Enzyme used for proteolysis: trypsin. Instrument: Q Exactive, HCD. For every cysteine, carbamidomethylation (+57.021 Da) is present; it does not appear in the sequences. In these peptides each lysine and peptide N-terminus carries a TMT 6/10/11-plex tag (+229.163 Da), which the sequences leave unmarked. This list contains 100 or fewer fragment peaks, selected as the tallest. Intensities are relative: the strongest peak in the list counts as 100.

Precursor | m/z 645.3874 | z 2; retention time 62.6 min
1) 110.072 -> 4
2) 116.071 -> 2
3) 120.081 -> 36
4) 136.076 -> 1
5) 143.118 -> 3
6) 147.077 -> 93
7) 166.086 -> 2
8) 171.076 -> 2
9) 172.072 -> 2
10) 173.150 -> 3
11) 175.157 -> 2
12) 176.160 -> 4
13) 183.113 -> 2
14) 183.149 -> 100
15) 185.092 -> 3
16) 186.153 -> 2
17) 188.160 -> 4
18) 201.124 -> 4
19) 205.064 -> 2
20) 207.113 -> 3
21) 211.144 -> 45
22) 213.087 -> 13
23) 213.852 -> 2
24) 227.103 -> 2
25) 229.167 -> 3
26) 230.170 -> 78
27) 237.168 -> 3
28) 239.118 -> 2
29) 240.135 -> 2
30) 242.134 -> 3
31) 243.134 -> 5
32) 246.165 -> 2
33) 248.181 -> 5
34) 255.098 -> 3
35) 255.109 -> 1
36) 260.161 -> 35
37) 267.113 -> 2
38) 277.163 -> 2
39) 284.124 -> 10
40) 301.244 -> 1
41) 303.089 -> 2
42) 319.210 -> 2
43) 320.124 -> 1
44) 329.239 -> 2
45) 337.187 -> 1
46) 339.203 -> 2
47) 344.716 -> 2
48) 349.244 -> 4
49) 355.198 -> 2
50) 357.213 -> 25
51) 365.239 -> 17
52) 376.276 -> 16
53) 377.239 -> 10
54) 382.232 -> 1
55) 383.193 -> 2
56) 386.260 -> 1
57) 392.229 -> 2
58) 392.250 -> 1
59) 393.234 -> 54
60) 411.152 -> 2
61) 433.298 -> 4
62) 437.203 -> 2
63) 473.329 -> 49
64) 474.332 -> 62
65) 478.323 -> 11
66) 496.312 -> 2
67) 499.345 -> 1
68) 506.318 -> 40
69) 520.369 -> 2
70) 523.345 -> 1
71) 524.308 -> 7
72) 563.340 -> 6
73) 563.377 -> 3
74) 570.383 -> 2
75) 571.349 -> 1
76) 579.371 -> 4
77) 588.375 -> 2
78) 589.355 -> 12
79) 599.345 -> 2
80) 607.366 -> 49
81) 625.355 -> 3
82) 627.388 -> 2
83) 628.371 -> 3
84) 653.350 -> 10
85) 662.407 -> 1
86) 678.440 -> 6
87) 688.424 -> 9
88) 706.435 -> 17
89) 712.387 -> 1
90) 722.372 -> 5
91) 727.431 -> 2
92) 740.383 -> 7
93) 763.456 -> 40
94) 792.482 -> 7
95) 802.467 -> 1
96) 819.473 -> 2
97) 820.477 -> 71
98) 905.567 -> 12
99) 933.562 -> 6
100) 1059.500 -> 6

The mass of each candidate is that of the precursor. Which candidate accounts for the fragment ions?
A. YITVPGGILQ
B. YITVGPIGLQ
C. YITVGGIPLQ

Answer: C, YITVGGIPLQ. Matches (b and y ions) = 6 for A, 7 for B and 10 for C.

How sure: 0.99
Peak labels: 183.149 [int(IP-CO)] | 147.077 [y1] | 230.170 [whole tag] | 820.477 [b6] | 393.234 [b1] | 607.366 [b3] | 211.144 [int(IP)] | 506.318 [b2] | 763.456 [b5] | 260.161 [y2] | 357.213 [y3] | 706.435 [b4] | 365.239 [a1] | 905.567 [a7] | 589.355 [b3-H2O] | 478.323 [a2] | 688.424 [b4-H2O] | 792.482 [a6] | 933.562 [b7] | 678.440 [a4] | 243.134 [y2-NH3] | 201.124 [int(TV)] | 579.371 [a3] | 339.203 [y3-H2O] | 183.113 [int(TV-H2O)] | 136.076 [Y immonium] | 802.467 [b6-H2O]